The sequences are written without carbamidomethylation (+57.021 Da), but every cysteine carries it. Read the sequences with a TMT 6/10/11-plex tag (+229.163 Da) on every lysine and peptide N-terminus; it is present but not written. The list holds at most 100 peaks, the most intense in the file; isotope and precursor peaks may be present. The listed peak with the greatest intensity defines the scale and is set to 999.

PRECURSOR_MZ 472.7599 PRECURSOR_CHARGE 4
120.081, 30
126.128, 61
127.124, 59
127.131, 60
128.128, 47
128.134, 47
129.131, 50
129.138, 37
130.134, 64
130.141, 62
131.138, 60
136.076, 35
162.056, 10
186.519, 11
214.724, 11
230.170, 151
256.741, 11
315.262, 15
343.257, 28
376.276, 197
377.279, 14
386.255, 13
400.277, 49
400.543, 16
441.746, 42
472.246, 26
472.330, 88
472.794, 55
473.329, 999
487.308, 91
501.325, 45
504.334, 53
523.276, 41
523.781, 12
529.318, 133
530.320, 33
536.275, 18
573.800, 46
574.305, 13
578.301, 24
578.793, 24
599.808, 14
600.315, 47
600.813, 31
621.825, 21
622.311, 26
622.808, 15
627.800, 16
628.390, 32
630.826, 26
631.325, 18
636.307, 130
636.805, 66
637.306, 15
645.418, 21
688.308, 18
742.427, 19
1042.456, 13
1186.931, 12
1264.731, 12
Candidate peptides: {"LGEVNTYAGDLQK with a sodium ion in place of a proton (+21.982 Da) (unlocalised)": "fairly high, 90%"}
Source protein: Apolipoprotein A-IV (APOA4, P06727)
Residues: 66-78
Precursor neutral mass: 1887.010 Da
Matched peaks: 376.276 (y1 +K), 504.334 (y2 +Q), 441.746 (y6++), 523.276 (y7++ +Y), 573.800 (y8++ +T), 630.826 (y9++ +N), 343.257 (b1 +L), 400.277 (b2 +G), 529.318 (b3 +E), 628.390 (b4 +V), 742.427 (b5 +N), 487.308 (y2-NH3), 621.825 (y9-H2O++), 622.311 (y9-NH3++), 315.262 (a1), 501.325 (a3), 136.076 (immonium Y), 230.170 (intact tag), 126.128 (reporter ion), 127.124 (reporter ion), 127.131 (reporter ion), 128.128 (reporter ion), 128.134 (reporter ion), 129.131 (reporter ion), 129.138 (reporter ion), 130.134 (reporter ion), 130.141 (reporter ion), 131.138 (reporter ion), 377.279 (y1 isotope), 523.781 (y7++ isotope), 530.320 (b3 isotope), 574.305 (y8++ isotope), 622.808 (y9-NH3++ isotope), 631.325 (y9++ isotope)

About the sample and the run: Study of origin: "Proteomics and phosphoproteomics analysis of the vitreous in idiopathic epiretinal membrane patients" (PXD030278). Organism of origin: Homo sapiens. Recorded for this sample: material: vitreous humor. Proteins were proteolysed with trypsin. The instrument was Orbitrap Exploris 480, and the fragmentation method was HCD.